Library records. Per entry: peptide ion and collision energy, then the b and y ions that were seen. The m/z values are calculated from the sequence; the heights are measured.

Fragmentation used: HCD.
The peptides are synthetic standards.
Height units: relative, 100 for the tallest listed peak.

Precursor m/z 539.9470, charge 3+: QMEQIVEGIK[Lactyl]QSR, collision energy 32
175.119 [100] y1
590.326 [89] y4
889.474 [48] y7
262.151 [47] y2
517.208 [43] b4
760.431 [39] y6
390.210 [37] y3
630.292 [23] b5
260.106 [19] b2
295.666 [14] y4(2+)
352.208 [14] y5(2+)
988.542 [9] y8
858.403 [8] b7
551.317 [4] y9(2+)
745.388 [4] y12(2+)
729.360 [2] b6
380.719 [1] y6(2+)
1228.624 [1] b10
1028.508 [1] b9

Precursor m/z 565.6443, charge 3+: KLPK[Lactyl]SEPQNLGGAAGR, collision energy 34
488.258 [100] y6
175.119 [44] y1
715.385 [23] y8
755.430 [23] b6
431.236 [21] y5
601.342 [19] y7
1094.584 [12] b9
303.178 [9] y3
980.541 [8] b8
270.181 [8] b4(2+)
242.186 [6] b2
547.796 [5] b9(2+)
539.355 [4] b4
470.752 [4] y10(2+)
374.215 [4] y4
940.496 [3] y10
232.140 [3] y2
1156.571 [2] y12
843.443 [2] y9
378.219 [2] b6(2+)
727.373 [2] y14(2+)

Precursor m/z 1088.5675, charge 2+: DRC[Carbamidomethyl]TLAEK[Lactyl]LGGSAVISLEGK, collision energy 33
533.293 [100] y5
204.134 [83] y2
333.177 [54] y3
1216.599 [52] b10
646.377 [40] y6
147.113 [39] y1
1017.557 [29] y11
446.261 [28] y4
1273.620 [27] b11
637.314 [17] b11(2+)
1130.642 [14] y12
608.803 [12] b10(2+)

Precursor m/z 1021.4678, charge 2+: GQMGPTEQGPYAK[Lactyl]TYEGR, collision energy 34
1213.585 [100] y10
1341.643 [51] y11
1156.563 [47] y9
186.087 [40] b2
625.294 [37] y5
825.410 [28] y6
232.140 [27] y2
524.246 [26] y4
896.447 [25] y7
175.119 [23] y1
361.183 [17] y3
1470.686 [15] y12
1571.734 [13] y13
1725.808 [12] y15
1668.786 [12] y14

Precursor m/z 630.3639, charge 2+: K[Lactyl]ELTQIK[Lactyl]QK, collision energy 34
930.562 [100] y7
330.166 [76] b2
817.478 [63] y6
475.287 [56] y3
443.250 [34] b3
1059.604 [32] y8
588.372 [30] y4
716.430 [21] y5
275.171 [16] y2
985.556 [15] b7
147.113 [14] y1
785.440 [7] b6
544.298 [6] b4
672.356 [4] b5
409.243 [2] y6(2+)

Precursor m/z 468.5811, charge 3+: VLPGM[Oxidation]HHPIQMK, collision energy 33
616.349 [100] y5
596.292 [77] y10(2+)
278.153 [25] y2
147.113 [25] y1
308.678 [24] y5(2+)
753.408 [22] y6
406.212 [19] y3
547.765 [18] y9(2+)
629.315 [14] b11(2+)
519.296 [12] y4
377.207 [11] y6(2+)
890.466 [11] y7
445.737 [6] y7(2+)
519.255 [5] y8(2+)

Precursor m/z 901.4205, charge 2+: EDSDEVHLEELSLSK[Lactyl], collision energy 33
1127.594 [100] y9
877.451 [55] y7
990.535 [53] y8
779.386 [50] y13(2+)
245.077 [50] b2
812.306 [48] b7
110.071 [47] Imm-H
447.136 [47] b4
564.301 [42] y9(2+)
332.109 [40] b3
1054.432 [38] b9
576.178 [35] b5
925.390 [29] b8
748.409 [24] y6
1226.663 [18] y10
735.870 [14] y12(2+)
675.247 [13] b6
1557.764 [12] y13
836.899 [10] y14(2+)
1355.705 [9] y11

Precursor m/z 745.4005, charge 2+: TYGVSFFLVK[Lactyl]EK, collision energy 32
322.140 [100] b3
1069.593 [94] y8
265.118 [48] b2
1225.683 [46] y10
476.271 [43] y3
575.340 [39] y4
835.492 [30] y6
688.424 [23] y5
607.826 [13] b10(2+)
1168.661 [9] y9
421.208 [9] b4
982.561 [9] y7
147.113 [7] y1
1214.646 [5] b10
584.834 [1] y9(2+)

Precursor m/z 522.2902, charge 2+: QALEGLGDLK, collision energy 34
602.351 [100] y6
260.197 [82] y2
731.393 [60] y7
844.477 [52] y8
147.113 [44] y1
432.245 [39] y4
200.103 [23] b2
915.515 [15] y9
545.329 [12] y5
313.187 [11] b3
375.224 [8] y3

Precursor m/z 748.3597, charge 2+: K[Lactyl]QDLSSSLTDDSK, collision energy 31
444.209 [100] b3
1167.538 [94] y11
329.182 [80] b2
939.427 [78] y9
852.395 [42] y8
234.145 [41] y2
565.246 [32] y5
147.113 [31] y1
349.172 [25] y3
1052.511 [24] y10
765.362 [23] y7
678.330 [21] y6
464.199 [20] y4
557.293 [13] b4
644.325 [8] b5
675.307 [7] b12(2+)
1295.596 [7] y12
470.217 [4] y9(2+)
574.278 [3] b10(2+)
648.302 [2] y12(2+)
1262.575 [1] b11
383.185 [1] y7(2+)
516.764 [1] b9(2+)

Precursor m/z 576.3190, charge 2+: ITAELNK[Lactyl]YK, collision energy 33
937.499 [100] y7
147.113 [74] y1
1038.547 [70] y8
624.335 [38] y4
215.139 [38] b2
866.462 [33] y6
737.419 [31] y5
469.253 [13] y7(2+)
310.176 [12] y2
510.292 [12] y3

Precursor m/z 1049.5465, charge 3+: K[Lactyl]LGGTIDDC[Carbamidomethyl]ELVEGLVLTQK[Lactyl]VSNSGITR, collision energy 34
734.379 [100] y7
833.448 [74] y8
1262.670 [61] y11
1375.754 [54] y12
1033.564 [51] y9
533.304 [48] y5
314.207 [37] b2
175.119 [35] y1
276.167 [32] y2
1161.622 [29] y10
647.347 [27] y6
446.272 [24] y4
872.436 [18] b8
1474.822 [17] y13
371.229 [14] b3
529.298 [14] b5
642.382 [14] b6
757.409 [7] b7
428.250 [7] b4

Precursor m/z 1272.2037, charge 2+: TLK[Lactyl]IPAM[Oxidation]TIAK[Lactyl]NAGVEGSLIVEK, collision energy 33
415.255 [100] b3
375.224 [15] y3
1215.658 [12] y12
1030.578 [10] y10
745.445 [10] y7
276.155 [9] y2
874.488 [9] y8
488.308 [8] y4
1486.811 [8] y14
147.113 [8] y1
1101.615 [8] y11
528.339 [7] b4
1415.774 [6] y13
215.139 [6] b2
601.392 [3] y5
688.424 [3] y6
1855.983 [2] b17
973.556 [2] y9
1700.943 [2] y16

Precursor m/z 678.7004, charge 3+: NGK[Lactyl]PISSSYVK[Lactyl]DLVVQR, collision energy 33
175.119 [100] y1
372.188 [70] b3
929.541 [65] y7
729.425 [65] y6
402.246 [39] y3
172.072 [35] b2
501.314 [34] y4
614.398 [31] y5
1028.610 [31] y8
303.178 [17] y2
669.357 [13] b6
843.421 [12] b8
582.325 [11] b5